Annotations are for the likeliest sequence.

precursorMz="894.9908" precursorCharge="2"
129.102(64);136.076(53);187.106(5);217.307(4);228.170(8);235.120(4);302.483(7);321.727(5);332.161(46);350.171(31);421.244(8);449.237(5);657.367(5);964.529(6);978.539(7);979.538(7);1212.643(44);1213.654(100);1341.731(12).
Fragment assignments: 978.539: y9, 1212.643: y11 +PH, 187.106: b2 +VS, 350.171: b3 +Y, 449.237: b4 +V, 332.161: b3-H2O, 657.367: b6-NH3, 421.244: a4, 228.170: internal VK, 235.120: internal PH, 136.076: Imm-Y, 979.538: y9 isotope
Proposed peptide: VSYVKPHGALYNTIAR (highly likely, 90%)
Modifications: none; Matched intensity: 53%; Cleavages seen: 5 of 15; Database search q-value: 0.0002

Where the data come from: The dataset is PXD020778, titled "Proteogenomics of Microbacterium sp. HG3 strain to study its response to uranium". Source species: Microbacterium sp. Experimental condition: strain: HG3. Digestion of the proteins employed trypsin. MS used: Q Exactive HF.